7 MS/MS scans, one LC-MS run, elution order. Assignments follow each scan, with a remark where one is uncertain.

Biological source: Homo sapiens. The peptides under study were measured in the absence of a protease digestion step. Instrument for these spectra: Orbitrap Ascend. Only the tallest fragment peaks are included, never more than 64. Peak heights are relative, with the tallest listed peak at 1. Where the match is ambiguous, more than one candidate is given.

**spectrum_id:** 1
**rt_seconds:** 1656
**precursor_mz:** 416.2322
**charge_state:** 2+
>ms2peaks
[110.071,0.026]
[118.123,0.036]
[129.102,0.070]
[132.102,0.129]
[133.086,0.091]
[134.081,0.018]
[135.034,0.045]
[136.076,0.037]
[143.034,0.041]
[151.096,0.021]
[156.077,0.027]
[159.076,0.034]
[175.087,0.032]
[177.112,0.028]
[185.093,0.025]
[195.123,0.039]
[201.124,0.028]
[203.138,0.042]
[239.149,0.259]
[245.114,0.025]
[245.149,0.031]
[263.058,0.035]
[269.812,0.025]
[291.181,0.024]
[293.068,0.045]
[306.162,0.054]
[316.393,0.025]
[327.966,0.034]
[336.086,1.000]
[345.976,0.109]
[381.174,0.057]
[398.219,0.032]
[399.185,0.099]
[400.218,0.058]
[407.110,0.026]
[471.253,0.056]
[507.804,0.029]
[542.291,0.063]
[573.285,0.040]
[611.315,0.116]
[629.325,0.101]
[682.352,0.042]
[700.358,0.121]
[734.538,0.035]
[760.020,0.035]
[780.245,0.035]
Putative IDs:
* KAEAAASAL (0.90)
Neutral mass: 830.450 Da; Residues the ladder does not order: K1-A4
Assignments: y1 = 132.102, b8 = 700.358, b7-H2O = 611.315, b7 = 629.325, b6 = 542.291, b4 = 400.218, b5 = 471.253, b7-H2O^2 = 306.162, y2 = 203.138, b8-H2O = 682.352

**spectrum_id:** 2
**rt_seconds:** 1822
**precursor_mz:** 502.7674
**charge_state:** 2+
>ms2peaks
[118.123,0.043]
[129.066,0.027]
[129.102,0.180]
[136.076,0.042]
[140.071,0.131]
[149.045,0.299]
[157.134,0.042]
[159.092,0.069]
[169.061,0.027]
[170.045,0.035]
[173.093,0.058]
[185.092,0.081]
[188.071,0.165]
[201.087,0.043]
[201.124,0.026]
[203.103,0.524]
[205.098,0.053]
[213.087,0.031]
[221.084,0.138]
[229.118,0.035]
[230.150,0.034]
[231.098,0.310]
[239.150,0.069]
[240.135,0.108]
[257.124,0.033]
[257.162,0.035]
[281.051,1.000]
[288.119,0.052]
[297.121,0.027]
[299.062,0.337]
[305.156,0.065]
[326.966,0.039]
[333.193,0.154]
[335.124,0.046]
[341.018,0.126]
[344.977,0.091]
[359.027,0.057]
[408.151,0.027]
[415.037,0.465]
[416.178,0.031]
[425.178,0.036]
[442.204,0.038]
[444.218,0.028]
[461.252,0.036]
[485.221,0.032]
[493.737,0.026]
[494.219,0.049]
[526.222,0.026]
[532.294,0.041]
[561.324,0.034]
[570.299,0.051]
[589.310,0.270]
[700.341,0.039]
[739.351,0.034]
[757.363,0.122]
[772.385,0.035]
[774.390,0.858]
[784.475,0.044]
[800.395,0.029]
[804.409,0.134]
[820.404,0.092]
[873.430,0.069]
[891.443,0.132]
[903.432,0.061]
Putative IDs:
* LASQDETKL (0.35)
Neutral mass: 1003.520 Da
Assignments: y8 = 891.443, y7 = 820.404, b8 = 873.430, a2 = 157.134
Probable second peptide in the scan: TEGQGAQKW (2+), giving y1 = 205.098, b2 = 231.098, b3 = 288.119, y2 = 333.193, b4 = 416.178, y3 = 461.252, y5 = 589.310, y7 = 774.390, b8 = 800.395, y8 = 903.432

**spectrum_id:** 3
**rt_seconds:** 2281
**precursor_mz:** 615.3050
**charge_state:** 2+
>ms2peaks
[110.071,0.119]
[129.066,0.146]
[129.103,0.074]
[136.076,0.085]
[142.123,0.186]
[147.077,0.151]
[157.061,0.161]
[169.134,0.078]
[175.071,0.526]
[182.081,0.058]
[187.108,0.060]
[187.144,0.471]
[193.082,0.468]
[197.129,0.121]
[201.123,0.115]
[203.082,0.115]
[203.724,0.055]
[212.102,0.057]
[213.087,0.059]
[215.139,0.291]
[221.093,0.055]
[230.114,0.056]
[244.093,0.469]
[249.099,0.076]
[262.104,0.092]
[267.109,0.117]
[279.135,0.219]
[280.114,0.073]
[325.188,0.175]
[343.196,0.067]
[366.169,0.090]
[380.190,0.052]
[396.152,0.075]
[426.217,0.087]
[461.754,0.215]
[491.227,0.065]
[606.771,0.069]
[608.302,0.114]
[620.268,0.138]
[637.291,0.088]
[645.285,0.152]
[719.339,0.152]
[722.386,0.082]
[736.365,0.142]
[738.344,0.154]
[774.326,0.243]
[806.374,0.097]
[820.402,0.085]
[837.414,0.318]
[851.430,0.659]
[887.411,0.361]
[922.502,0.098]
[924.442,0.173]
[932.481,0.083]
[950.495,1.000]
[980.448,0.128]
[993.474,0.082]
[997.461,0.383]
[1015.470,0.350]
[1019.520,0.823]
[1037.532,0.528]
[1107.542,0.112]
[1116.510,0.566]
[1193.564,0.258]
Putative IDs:
* ITQIEHEVSSS (0.99)
Neutral mass: 1228.595 Da; Residues the ladder does not order: none
Assignments: b8 = 950.495, b9-H2O = 1019.520, b7 = 851.430, y10 = 1116.510, b9 = 1037.532, y2-H2O = 175.071, a2 = 187.144, y2 = 193.082, y9-H2O = 997.461, y8 = 887.411, y9 = 1015.470, b2 = 215.139, y7 = 774.326, b3-H2O = 325.188, y6 = 645.285, b2-H2O = 197.129, imm. H = 110.071, EH internal = 267.109, b10-NH3 = 1107.542, a8 = 922.502, y3-H2O = 262.104, b7^2 = 426.217, b8-H2O = 932.481, b6 = 722.386, EH-H2O internal = 249.099, EHE internal = 396.152, y3 = 280.114, b3 = 343.196, VS internal = 187.108, TQ-H2O internal = 212.102, TQ internal = 230.114, IEH internal = 380.190

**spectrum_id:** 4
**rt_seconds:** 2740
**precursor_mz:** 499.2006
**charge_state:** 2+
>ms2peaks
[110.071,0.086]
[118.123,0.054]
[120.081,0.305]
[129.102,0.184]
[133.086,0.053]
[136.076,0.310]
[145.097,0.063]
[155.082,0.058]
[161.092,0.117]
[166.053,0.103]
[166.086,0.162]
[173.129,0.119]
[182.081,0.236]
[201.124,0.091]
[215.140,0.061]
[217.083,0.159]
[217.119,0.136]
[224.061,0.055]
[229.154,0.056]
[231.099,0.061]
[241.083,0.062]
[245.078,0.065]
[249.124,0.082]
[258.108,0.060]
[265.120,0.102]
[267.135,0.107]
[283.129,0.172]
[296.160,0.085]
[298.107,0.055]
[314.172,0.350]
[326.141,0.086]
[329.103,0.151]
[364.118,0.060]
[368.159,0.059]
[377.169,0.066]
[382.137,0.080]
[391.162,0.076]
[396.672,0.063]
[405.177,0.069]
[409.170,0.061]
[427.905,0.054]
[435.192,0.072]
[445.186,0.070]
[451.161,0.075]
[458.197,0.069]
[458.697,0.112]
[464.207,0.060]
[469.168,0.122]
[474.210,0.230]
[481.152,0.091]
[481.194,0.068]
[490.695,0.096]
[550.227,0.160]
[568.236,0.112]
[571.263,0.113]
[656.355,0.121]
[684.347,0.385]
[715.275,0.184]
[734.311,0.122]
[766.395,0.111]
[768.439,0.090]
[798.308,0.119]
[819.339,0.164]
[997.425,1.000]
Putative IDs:
* DEHSVM(ox)TY (0.99)
Neutral mass: 996.387 Da; Residues the ladder does not order: D1-E2
Assignments: imm. Y = 136.076, y1 = 182.081, b6 = 715.275, y2 = 283.129, b5-H2O = 550.227, a2 = 217.083, b4 = 469.168, b7-H2O = 798.308, b5 = 568.236, y2-H2O = 265.120, precursor-NH3^2 = 490.695, imm. H = 110.071, b3 = 382.137, b4-H2O = 451.161, SVM(ox)T internal = 435.192, y6^2 = 377.169, b2 = 245.078, y6-H2O^2 = 368.159

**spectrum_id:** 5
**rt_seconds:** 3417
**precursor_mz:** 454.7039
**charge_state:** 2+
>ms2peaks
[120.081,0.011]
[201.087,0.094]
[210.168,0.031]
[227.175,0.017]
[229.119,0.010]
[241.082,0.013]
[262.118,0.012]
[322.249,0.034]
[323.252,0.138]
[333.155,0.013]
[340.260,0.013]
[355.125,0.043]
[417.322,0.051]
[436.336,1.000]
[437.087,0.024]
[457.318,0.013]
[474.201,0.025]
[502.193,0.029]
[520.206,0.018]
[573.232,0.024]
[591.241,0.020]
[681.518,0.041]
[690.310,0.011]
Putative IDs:
* EENFAVEA (0.90)
Neutral mass: 907.393 Da; Residues the ladder does not order: E1-F4, E7-A8
Assignments: y2-H2O = 201.087, b3-H2O = 355.125, b4-H2O = 502.193, b5-H2O = 573.232, b5 = 591.241, b4 = 520.206, b2-H2O = 241.082, b6 = 690.310, imm. F = 120.081

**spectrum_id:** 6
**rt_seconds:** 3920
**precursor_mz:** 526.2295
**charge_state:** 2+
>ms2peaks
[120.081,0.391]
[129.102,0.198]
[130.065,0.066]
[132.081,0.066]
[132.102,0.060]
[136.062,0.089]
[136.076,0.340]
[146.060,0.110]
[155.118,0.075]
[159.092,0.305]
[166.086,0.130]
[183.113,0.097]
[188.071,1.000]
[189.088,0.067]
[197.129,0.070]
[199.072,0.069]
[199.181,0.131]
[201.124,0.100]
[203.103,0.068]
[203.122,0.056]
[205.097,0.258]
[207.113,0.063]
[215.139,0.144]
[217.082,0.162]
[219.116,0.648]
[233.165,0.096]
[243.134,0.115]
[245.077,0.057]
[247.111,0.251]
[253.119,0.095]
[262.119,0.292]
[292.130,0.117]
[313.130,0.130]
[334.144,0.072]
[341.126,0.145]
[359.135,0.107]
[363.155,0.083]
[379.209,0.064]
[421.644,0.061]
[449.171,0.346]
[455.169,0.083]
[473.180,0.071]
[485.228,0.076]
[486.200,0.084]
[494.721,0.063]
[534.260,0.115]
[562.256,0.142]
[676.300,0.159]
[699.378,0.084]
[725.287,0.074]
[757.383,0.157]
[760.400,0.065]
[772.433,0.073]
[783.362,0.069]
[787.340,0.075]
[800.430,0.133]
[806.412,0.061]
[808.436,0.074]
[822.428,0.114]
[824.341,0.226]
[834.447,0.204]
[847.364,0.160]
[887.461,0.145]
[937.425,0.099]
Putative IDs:
* M(ox)VSDINNGW (0.99)
Neutral mass: 1050.444 Da; Residues the ladder does not order: M1-V2
Assignments: a2 = 219.116, b4 = 449.171, imm. W = 159.092, y2 = 262.119, y1 = 205.097, b2 = 247.111, b8 = 847.364, b6 = 676.300, b5 = 562.256, a5 = 534.260, y3-NH3 = 359.135, b2-CH4SO = 183.113, y7-H2O = 787.340, b3 = 334.144, y4-NH3 = 473.180, b8-CH4SO = 783.362

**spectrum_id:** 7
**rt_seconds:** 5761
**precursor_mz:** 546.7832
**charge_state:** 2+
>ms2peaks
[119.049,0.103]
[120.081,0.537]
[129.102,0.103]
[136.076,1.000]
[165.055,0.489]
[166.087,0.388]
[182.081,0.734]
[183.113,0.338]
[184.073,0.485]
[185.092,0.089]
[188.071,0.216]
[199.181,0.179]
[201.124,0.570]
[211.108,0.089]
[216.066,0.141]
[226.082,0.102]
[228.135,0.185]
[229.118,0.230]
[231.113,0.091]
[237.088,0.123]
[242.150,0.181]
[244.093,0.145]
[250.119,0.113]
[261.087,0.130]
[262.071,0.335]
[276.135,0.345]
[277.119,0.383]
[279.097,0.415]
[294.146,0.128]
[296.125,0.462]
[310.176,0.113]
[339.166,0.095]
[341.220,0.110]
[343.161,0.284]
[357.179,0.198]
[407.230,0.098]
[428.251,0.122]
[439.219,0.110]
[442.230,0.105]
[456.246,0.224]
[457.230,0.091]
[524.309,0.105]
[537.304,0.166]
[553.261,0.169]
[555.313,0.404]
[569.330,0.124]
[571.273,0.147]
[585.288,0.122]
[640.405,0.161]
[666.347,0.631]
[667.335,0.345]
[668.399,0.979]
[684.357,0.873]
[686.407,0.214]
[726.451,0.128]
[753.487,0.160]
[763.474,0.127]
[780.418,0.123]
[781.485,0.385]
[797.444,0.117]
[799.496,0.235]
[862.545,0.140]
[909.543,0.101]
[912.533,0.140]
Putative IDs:
* ELNVVLENY (0.95)
Neutral mass: 1091.552 Da; Residues the ladder does not order: E1-N3
Assignments: imm. Y = 136.076, b6 = 668.399, y1 = 182.081, y2 = 296.125, y2-NH3 = 279.097, b5 = 555.313, b4 = 456.246, b3 = 357.179, b5-H2O = 537.304, a6 = 640.405, b7-NH3 = 780.418, a4 = 428.251, b7 = 797.444, b4-NH3 = 439.219, b3-H2O = 339.166